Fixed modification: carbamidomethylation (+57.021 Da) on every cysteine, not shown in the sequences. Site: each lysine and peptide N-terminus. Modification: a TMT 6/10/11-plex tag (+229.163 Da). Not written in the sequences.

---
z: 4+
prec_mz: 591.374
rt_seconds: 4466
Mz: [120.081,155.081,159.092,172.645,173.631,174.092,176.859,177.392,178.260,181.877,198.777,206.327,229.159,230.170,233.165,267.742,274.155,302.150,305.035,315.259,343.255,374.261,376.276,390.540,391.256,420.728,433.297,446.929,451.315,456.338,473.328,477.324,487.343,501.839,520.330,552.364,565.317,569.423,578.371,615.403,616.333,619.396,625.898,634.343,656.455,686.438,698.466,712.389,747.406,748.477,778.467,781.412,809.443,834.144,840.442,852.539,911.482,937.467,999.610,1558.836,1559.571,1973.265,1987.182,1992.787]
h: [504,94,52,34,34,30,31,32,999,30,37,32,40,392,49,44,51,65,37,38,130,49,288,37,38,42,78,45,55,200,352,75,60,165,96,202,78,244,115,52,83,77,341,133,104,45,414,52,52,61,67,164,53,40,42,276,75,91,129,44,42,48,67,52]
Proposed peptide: ILIEPGFLFTTAKPK - 0.99
Modified residues: only the fixed ones
Theoretical neutral mass: 2361.4644 Da
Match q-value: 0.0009
Order not fixed by the main ion series: P5-G6, A12-K13
What each peak is: 120.081 (F immonium), 698.466 (b4), 230.170 (cleaved tag), 473.328 (y2), 625.898 (y7++), 376.276 (y1), 852.539 (b6), 569.423 (b3), 552.364 (y6++), 456.338 (b2), 501.839 (y5++), 343.255 (b1), 999.610 (b7), 155.081 (internal PG), 302.150 (internal PGF), 451.315 (y4++), 315.259 (a1)
Likely also present: TSFFQALGITTK (3+, m/z 591.35): 477.324 (y2), 565.317 (b3), 578.371 (y3), 712.389 (b4), 748.477 (y5), 840.442 (b5), 911.482 (b6)

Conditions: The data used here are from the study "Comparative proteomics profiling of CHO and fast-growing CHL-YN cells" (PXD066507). The sample was taken from Cricetulus griseus. Recorded for this sample: tmt channels: CHO-K1-IgG cells, CHL-YN-IgG cells, lung tissue (triplicates); fraction: 23. The proteins underwent trypsin digestion. MS2 spectra: HCD, acquired on Orbitrap Fusion Lumos.